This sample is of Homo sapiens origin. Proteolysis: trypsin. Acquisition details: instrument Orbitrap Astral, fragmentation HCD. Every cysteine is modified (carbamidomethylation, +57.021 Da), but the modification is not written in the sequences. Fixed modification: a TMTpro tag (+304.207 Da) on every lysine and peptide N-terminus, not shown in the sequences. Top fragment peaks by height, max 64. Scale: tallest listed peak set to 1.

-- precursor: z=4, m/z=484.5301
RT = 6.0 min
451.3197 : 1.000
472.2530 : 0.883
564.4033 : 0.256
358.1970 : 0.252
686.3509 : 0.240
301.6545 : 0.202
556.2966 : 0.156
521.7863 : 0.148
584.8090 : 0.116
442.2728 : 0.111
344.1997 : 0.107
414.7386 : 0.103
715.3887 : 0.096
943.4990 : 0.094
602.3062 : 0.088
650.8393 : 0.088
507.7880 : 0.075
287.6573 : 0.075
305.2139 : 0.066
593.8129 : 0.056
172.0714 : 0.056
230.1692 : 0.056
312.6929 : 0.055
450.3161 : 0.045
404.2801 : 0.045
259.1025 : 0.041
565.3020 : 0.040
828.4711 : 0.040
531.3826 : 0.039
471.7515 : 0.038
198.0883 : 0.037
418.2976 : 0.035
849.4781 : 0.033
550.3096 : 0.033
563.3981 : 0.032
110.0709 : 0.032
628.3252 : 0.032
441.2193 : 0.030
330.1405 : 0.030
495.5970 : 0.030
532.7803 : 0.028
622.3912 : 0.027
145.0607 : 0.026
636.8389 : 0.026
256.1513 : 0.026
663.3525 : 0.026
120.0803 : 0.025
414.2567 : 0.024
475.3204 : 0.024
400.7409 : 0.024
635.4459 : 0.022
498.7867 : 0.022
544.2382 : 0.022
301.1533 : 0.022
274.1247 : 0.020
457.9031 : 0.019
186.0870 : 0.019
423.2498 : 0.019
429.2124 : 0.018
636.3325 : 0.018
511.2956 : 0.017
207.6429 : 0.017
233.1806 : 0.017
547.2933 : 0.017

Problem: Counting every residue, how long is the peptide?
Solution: 12 residues long.

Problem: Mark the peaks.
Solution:
- immonium H, 110.07
- int SG, 145.06
- int GN, 172.07
- int NA, 186.09
- int SGN, 259.10
- b2++, 301.65
- tag ion, 305.21
- int SGNA, 330.14
- b3++, 358.20
- b4++, 414.74
- b1, 442.27
- y1, 451.32
- b5++, 472.25
- b6++, 521.79
- b7-H2O++, 556.30
- y2, 564.40
- b7++, 565.30
- b8-H2O++, 584.81
- b8++, 593.81
- b2, 602.31
- y3, 635.45
- b9++, 650.84
- b10++, 686.35
- b3, 715.39
- b4, 828.47
- b5, 943.50

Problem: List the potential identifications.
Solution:
  HCILDVSGNAIK, confident, 99%

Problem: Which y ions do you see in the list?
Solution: y1, y2 and y3.

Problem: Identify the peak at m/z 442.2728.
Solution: At m/z 442.2728 the ion is b1, which denotes the first residue (H), charge 1+.

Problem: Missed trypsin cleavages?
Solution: No site was missed.

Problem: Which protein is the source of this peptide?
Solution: Disks large homolog 2 (DLG2, Q15700), residues 771 to 782 (shared; other genes: 2).